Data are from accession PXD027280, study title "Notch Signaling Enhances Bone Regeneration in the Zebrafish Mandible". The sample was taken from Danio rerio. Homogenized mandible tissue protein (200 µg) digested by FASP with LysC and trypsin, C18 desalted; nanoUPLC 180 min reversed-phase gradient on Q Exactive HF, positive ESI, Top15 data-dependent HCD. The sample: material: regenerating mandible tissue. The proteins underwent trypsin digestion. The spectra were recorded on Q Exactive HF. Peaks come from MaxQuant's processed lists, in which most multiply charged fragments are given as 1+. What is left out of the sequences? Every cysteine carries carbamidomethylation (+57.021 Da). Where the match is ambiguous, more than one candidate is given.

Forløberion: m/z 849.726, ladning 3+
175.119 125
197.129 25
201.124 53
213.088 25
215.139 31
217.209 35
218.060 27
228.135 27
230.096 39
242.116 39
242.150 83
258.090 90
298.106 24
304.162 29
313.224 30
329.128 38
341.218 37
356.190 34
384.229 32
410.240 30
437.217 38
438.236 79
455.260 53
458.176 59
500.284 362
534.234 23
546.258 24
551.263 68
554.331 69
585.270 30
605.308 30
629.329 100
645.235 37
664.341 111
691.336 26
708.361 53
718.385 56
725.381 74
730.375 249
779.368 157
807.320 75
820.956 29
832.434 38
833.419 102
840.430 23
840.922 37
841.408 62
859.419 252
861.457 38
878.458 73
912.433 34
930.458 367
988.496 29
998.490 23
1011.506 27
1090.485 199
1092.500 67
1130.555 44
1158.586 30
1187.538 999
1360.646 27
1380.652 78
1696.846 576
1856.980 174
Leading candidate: VAAVNVN[Deamidated]GIGDFSDPCAETEPVER [90%]
Chemical formula: C107H167N29O41S
Monoisotopic mass: 2546.1595 Da
Protein: Titin isoform X1 (ttn.1, A0AC58GHJ4)
Protein positions: 23758-23781
Protein's organism: Danio rerio
Order not fixed by the main ion series: V1-A3, N7-D11, S13-D14, P21-V22
Annotation: {"175.119": "y1+", "197.129": "PV internal", "213.088": "DP internal", "228.135": "GIG internal", "230.096": "PC-CO internal", "242.150": "b3+", "258.090": "PC internal", "304.162": "y2+", "313.224": "a4+", "329.128": "PCA internal", "341.218": "b4+", "438.236": "b5-NH3+", "455.260": "b5+", "500.284": "y4+", "554.331": "b6+", "585.270": "y10-H2O++", "629.329": "y5+", "730.375": "y6+", "841.408": "y7-H2O+", "859.419": "y7+", "930.458": "y8+", "1011.506": "b11+", "1090.485": "y9+", "1158.586": "b12+", "1187.538": "y10+", "1360.646": "b14+"}